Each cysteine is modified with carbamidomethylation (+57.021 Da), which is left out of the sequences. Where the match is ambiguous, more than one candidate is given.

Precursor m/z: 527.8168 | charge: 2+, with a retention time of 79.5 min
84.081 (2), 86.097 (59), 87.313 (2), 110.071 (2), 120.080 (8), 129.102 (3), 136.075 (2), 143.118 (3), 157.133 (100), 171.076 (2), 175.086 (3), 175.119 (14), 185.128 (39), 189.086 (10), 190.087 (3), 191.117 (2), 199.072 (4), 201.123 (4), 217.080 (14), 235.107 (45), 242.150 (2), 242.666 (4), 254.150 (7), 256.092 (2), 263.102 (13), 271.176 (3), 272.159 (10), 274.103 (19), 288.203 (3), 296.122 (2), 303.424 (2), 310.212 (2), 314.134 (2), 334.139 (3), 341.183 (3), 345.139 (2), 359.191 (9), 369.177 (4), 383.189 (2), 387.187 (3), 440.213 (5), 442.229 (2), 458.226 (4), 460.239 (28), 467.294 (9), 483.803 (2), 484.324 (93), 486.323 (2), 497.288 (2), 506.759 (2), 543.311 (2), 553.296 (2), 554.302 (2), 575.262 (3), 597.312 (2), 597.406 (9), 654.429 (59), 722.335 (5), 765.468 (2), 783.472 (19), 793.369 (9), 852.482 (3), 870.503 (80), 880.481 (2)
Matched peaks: 175.119: y1, 288.203: y2, 484.324: y4, 597.406: y5, 654.429: y6, 783.472: y7, 870.503: y8, 185.128: b2, 272.159: b3, 458.226: b5, 271.176: y2-NH3, 467.294: y4-NH3, 254.150: b3-H2O, 383.189: b4-H2O, 440.213: b5-H2O, 553.296: b6-H2O, 157.133: a2, 189.086: internal SE-CO, 199.072: internal SE-H2O, 201.123: internal LS, 217.080: internal SE, 256.092: internal SEG-H2O, 274.103: internal SEG, 310.212: internal IPV, 387.187: internal LSEG, 86.097: imm. L/I, 190.087: internal SE-CO 13C
Putative IDs:
* ALSEGIPVIR 99%
Modified residues: none
Formula: C47H83N13O14
Monoisotopic mass: 1053.6182 Da
Explained intensity: 76%
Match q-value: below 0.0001
Precursor neutral mass: 1053.619 Da
Looks chimeric with: DFAFDPSEK (2+), giving 263.102: b2, 334.139: b3, 460.239: y4, 575.262: y5, 722.335: y6, 793.369: y7

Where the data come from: The sample analysed here came from Bacillus atrophaeus ATCC 9372. Recorded for this sample: strain: ATCC 9372; material: spores; extract: SDS-PAGE single band, trypsin digest. Enzymatic digestion was performed using trypsin. These spectra were measured on Q Exactive HF.